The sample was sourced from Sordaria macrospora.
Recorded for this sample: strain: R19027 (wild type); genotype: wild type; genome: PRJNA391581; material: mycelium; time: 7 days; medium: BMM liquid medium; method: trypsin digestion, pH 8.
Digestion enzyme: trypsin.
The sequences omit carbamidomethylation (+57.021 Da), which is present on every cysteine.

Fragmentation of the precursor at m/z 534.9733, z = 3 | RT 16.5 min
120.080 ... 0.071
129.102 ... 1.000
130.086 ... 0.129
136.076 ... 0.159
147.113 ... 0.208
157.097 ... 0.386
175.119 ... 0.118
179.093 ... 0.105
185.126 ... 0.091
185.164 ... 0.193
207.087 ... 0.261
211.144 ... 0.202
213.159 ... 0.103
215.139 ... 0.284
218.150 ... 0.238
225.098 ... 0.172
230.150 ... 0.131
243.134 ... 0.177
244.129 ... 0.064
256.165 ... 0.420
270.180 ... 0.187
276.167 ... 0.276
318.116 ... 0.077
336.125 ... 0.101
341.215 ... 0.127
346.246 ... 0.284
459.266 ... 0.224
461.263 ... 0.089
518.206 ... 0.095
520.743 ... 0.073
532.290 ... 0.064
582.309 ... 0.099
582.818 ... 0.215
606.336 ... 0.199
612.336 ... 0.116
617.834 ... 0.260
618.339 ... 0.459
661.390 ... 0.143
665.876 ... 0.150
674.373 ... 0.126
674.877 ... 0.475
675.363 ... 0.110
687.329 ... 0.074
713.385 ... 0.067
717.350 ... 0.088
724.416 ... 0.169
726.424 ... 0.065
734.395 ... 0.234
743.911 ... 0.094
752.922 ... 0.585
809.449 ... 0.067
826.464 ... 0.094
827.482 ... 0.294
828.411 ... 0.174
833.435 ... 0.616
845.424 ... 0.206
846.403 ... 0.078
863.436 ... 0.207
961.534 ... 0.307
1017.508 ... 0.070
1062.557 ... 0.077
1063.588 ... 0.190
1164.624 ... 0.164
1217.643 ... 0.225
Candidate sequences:
* VGVLATTKGDSLDKAK, 0.99
Modified residues: none
Cleavages seen: 11 of 15
From protein: Catalase (SMACR_06468, A0A8S8ZN54)
Observed mass: 1601.898 Da
Assignments:
- 129.102: a2
- 130.086: y1-NH3
- 147.113: y1
- 157.097: b2
- 218.150: y2
- 256.165: b3
- 270.180: internal GVL
- 341.215: internal GVLA
- 346.246: y3
- 461.263: y4
- 582.309: y11^2
- 617.834: y12^2
- 661.390: y6
- 665.876: y13-NH3^2
- 674.373: y13^2
- 743.911: y15-NH3^2
- 833.435: y8
- 961.534: y9
- 1217.643: y12-NH3